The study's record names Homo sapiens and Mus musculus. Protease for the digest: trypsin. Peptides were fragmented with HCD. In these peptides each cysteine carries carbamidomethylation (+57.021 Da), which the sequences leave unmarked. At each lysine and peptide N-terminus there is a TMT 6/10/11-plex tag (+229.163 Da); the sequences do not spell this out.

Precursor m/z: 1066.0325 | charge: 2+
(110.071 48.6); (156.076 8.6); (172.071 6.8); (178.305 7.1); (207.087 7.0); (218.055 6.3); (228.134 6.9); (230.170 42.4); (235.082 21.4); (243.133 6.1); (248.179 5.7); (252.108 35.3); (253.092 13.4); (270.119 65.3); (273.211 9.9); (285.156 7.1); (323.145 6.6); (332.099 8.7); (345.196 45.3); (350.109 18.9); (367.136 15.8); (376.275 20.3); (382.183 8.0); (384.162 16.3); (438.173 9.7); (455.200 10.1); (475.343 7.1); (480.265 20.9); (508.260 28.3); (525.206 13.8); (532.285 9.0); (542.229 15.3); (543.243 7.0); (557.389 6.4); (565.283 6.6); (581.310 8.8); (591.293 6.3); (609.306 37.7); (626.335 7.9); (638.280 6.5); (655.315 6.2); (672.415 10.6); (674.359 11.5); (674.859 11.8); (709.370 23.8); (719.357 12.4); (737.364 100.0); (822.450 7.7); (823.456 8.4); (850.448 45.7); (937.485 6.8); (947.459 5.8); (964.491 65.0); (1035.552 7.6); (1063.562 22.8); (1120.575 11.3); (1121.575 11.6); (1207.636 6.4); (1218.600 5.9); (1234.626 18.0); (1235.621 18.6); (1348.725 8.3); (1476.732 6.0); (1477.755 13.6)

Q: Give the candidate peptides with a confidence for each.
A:
- DYTQINVGNLELSANHN (prob. 99%)

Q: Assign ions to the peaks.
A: y2+ = 270.12; y3+ = 384.16; y4+ = 455.20; y5+ = 542.23; y6+ = 655.32; b1+ = 345.20; b2+ = 508.26; b3+ = 609.31; b4+ = 737.36; b5+ = 850.45; b6+ = 964.49; b7+ = 1063.56; b8+ = 1120.58; b9+ = 1234.63; y2-H2O+ = 252.11; y2-NH3+ = 253.09; y3-NH3+ = 367.14; y4-NH3+ = 438.17; y5-NH3+ = 525.21; b3-H2O+ = 591.29; b4-H2O+ = 719.36; b6-NH3+ = 947.46; a2+ = 480.27; a3+ = 581.31; a4+ = 709.37; a5+ = 822.45; internal GN = 172.07; internal IN = 228.13; internal LE = 243.13; internal GNL = 285.16; internal ANH = 323.15; Imm-H = 110.07; tag ion = 230.17; b8+ 13C = 1121.58; b9+ 13C = 1235.62